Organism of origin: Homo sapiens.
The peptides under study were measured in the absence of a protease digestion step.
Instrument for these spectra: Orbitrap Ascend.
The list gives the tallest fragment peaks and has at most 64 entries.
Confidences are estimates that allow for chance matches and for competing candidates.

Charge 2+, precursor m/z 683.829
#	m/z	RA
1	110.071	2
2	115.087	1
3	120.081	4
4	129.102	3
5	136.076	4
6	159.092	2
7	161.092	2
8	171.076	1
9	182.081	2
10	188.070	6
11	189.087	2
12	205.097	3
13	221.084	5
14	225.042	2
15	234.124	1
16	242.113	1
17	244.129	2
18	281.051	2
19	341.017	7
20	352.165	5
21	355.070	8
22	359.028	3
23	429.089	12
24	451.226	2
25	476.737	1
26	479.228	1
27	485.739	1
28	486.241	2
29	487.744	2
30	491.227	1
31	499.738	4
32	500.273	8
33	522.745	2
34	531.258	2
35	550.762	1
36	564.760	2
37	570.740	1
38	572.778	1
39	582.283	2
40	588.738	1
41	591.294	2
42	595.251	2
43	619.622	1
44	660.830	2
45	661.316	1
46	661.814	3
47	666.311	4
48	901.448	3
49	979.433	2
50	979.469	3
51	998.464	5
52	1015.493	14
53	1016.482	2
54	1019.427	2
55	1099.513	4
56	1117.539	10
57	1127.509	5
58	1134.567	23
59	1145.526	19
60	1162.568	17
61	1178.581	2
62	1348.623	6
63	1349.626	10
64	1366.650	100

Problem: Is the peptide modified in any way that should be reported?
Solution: No, none to report.

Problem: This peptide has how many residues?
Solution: Length: 11 residues.

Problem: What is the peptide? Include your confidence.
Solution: TSAKRNENNFW
Conf.: confident, 99%
Other contenders: none

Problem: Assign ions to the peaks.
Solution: 120.081 [imm. F], 159.092 [imm. W], 161.092 [a2], 171.076 [b2-H2O], 189.087 [b2], 205.097 [y1], 242.113 [b3-H2O], 352.165 [y2], 451.226 [b8^2], 499.738 [b9-NH3^2], 572.778 [b10-H2O^2], 901.448 [b8], 979.433 [y7], 998.464 [b9-NH3], 1015.493 [b9], 1134.567 [a10], 1145.526 [b10-NH3], 1162.568 [b10], 1178.581 [y9], 1366.650 [prec]

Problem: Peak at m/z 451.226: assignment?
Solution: The ion b8^2 gives the peak at m/z 451.226; it corresponds to the first 8 residues (TSAKRNEN), charge 2+.

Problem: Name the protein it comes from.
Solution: Proline-rich nuclear receptor coactivator 1 (PNRC1, Q12796), residues 226 to 236.